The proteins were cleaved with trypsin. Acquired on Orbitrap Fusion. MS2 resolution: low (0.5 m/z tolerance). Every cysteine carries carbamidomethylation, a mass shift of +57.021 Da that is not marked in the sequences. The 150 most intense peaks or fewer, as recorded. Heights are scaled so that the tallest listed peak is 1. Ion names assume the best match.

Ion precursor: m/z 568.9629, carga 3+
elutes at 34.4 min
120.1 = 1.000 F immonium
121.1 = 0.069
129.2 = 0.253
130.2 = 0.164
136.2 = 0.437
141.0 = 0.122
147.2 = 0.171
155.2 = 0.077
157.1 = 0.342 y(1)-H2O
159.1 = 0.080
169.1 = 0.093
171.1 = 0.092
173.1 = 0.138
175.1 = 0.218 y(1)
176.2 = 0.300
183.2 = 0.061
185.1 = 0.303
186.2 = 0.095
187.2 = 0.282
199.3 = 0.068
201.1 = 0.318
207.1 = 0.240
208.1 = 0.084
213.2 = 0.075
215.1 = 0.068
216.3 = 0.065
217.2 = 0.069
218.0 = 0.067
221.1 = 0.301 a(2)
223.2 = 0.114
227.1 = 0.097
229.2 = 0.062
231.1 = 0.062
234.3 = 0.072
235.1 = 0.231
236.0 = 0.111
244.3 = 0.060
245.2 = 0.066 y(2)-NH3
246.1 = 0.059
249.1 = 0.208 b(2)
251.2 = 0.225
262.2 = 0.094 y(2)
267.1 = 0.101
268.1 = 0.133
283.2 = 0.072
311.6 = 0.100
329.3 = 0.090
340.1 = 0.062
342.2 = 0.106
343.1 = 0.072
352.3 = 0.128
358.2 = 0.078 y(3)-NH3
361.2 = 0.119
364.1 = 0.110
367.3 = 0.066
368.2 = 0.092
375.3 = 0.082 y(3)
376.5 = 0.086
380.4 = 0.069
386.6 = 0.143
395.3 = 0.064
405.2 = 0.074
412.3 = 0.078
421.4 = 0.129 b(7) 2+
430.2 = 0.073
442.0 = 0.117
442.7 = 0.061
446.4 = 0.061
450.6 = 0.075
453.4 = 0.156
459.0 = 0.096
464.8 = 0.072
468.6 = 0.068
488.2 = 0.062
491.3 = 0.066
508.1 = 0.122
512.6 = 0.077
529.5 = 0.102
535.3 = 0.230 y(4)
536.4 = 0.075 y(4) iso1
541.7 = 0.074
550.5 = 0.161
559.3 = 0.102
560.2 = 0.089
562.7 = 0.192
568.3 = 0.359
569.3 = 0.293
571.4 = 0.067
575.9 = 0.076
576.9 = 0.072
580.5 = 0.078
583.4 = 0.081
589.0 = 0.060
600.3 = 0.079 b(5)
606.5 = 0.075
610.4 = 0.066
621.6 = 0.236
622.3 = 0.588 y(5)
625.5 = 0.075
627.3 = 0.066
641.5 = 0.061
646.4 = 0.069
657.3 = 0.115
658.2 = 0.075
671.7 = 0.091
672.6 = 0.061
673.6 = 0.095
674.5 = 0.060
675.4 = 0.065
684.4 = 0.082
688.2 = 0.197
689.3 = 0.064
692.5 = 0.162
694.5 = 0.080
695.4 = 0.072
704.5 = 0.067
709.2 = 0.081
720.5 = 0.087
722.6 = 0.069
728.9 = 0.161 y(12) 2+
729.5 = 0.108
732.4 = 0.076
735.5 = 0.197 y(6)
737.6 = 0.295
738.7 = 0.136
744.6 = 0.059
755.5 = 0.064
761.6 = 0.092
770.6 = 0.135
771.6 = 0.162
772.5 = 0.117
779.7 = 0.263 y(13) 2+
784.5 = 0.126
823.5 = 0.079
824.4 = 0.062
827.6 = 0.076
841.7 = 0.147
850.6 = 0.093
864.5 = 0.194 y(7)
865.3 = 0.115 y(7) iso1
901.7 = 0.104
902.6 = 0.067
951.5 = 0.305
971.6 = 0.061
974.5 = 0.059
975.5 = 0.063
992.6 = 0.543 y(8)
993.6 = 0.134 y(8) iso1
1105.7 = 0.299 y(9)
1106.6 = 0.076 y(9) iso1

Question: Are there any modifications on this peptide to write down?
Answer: No, there is none to report.

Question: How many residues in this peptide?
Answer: Its length is 14 residues.

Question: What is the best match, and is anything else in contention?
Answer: FTTIHIQELSCISR - 0.99

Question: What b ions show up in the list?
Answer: b2, b5 and b7.